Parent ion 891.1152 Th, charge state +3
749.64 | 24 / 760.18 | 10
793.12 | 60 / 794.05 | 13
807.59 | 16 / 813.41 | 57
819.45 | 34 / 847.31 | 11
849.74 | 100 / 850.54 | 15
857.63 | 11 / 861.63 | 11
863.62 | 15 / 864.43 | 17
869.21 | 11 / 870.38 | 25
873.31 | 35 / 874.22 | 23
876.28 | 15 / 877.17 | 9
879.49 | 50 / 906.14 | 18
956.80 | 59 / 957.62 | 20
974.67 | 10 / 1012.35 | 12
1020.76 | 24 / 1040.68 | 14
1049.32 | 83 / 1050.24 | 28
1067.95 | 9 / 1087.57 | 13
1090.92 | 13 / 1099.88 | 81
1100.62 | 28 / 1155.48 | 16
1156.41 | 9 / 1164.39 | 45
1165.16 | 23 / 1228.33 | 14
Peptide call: TDQETGQTIISGM(ox)GELHLEIIVDR
Est. probability: 0.90
Precursor error: +2.5 ppm; Matched intensity: 53%; Backbone bonds with an ion: 10 of 23; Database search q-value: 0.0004; From protein: Elongation factor G (fusA, Q18CF4); Position in protein: 439-462; Stretches of unproven order: T1-D2, G12-R24
Interpreted peaks:
ion	m/z
y15^2+	849.74
y19^2+	1049.32
y20^2+	1099.88
y14^2+	793.12
y17^2+	956.80
y21^2+	1164.39
y22^3+	819.45
y13^2+	749.64
y18^2+	1020.76
y16^2+	906.14
y22^2+	1228.33
b10	1087.57
y7 or y23^3+	857.63
b7	760.18

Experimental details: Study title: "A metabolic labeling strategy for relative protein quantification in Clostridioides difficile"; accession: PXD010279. In terms of species, the sample is from Clostridioides difficile 630. Recorded for this sample: strain: 630Δerm; material: cells; extract: cytosolic protein fraction; medium: brain heart infusion (BHI) complex medium; time: early stationary phase; internal standard: 15N-labelled cells grown on 15N-CDCM. The sample was digested using trypsin. Instrument = LTQ Orbitrap Velos; fragmentation = CID. Fragments were measured at unit resolution, so match them within 0.5 m/z.